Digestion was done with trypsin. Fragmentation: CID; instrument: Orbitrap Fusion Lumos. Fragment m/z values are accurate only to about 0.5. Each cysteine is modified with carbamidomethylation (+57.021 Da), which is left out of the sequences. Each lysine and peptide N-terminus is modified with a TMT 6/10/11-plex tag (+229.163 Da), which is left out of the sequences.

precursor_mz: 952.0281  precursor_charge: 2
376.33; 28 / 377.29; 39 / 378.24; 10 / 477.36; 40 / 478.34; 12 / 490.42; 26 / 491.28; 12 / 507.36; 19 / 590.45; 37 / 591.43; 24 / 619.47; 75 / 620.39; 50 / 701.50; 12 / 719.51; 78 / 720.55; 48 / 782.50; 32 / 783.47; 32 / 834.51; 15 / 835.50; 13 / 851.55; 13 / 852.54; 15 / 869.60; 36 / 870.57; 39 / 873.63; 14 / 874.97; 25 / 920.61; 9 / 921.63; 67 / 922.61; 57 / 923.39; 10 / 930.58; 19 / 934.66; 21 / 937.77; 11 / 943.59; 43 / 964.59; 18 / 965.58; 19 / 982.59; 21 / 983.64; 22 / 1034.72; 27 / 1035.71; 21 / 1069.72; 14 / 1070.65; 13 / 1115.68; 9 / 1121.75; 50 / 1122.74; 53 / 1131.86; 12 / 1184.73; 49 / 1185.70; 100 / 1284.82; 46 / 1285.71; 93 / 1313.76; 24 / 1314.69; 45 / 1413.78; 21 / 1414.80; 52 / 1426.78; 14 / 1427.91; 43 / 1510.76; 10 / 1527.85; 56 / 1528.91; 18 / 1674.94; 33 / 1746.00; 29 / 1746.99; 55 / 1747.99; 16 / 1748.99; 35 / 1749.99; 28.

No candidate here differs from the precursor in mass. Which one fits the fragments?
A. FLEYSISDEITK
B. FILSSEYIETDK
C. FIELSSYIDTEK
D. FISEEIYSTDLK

FLEYSISDEITK (A). The matched b and y ions number 21 for A, 8 for B, 9 for C and 8 for D.

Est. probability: 99%
Peak labels:
- y(4), 719.51
- b(3), 619.47
- y(6), 921.63
- b(11), 1527.85
- y(8), 1121.75
- b(8), 1184.73
- y(9), 1284.82
- y(2), 477.36
- b(1), 377.29
- y(3), 590.45
- b(5), 869.60
- b(4), 782.50
- y(1), 376.33
- y(7), 1034.72
- b(2), 490.42
- b(9), 1313.76
- y(7)+i, 1035.71
- b(6), 982.59
- y(10), 1413.78
- b(6)-H2O, 964.59
- b(11)+i, 1528.91
- y(5), 834.51
- b(5)-NH3, 852.54
- b(7), 1069.72
- b(10), 1426.78
- b(5)-H2O, 851.55
- y(2)+i, 478.34
- y(4)-H2O, 701.50
- b(2)+i, 491.28
- b(1)+i, 378.24